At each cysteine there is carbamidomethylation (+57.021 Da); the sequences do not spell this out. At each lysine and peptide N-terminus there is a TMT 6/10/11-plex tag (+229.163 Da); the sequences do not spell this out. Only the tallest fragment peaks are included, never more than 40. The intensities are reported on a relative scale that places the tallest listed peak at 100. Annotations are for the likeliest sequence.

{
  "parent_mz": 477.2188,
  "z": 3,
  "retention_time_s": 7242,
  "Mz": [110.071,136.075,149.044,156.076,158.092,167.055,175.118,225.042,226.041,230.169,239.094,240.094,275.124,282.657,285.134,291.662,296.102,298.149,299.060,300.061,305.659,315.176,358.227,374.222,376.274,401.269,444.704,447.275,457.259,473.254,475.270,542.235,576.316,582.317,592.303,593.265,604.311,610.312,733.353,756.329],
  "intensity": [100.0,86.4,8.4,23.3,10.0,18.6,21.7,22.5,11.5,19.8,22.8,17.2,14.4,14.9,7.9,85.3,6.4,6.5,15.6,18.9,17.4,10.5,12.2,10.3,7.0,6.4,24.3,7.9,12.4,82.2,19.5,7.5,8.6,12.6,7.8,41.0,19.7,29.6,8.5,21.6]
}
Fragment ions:
y1 +R: 175.118
y4 +YGM[Oxidation]: 542.235
b1 +Q: 358.227
b2 +D: 473.254
b3 +H: 610.312
b3++: 305.659
b5++ +YD: 444.704
y1-NH3: 158.092
y3-CH4SO: 315.176
y5-CH4SO: 593.265
y6-CH4SO: 756.329
b3-H2O: 592.303
a3: 582.317
Imm-H: 110.071
Imm-Y: 136.075
whole tag: 230.169
Matches:
- QDHYDYGM[Oxidation]R: very high
Elemental formula: C58[13C]4H89N16[15N]O20S; Monoisotopic mass: 1428.6295 Da; Intensity explained: 56%; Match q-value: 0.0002; Measured neutral mass: 1428.635 Da

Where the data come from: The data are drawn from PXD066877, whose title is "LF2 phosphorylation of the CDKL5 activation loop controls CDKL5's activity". The material is from Chlamydomonas reinhardtii. Sample conditions: method: TMT 6-plex, Q Exactive Plus. The proteins were cleaved with trypsin. Fragmentation | HCD.